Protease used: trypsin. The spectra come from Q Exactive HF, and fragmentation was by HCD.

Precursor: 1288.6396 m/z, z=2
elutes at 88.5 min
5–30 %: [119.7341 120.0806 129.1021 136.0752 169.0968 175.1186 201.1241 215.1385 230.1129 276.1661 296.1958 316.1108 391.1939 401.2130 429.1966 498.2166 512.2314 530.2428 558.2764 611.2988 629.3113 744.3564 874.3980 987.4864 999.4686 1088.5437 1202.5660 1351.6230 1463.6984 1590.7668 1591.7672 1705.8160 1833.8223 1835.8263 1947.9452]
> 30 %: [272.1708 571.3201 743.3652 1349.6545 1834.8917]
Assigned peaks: 120.0806 (imm. F); 175.1186 (y1); 201.1241 (b2); 215.1385 (internal TI); 272.1708 (y2); 296.1958 (b3-H2O); 316.1108 (internal EDA); 401.2130 (y3); 429.1966 (internal IEDA); 558.2764 (b5); 571.3201 (y5); 611.2988 (b6-H2O); 629.3113 (b6); 743.3652 (y7); 874.3980 (y8); 987.4864 (y9); 1088.5437 (y10); 1202.5660 (y11); 1349.6545 (y12); 1590.7668 (y14); 1591.7672 (y14 13C); 1705.8160 (y15)
Candidate peptides:
1. VTIEDAIGADQIFNTLMGDAVEPR isolated at M+1: moderate
2. VTIEDAIGADQ[+0.9840]IFNTLMGDAVEPR: very weak
Deamidation and a 13C precursor both add about 1 Da.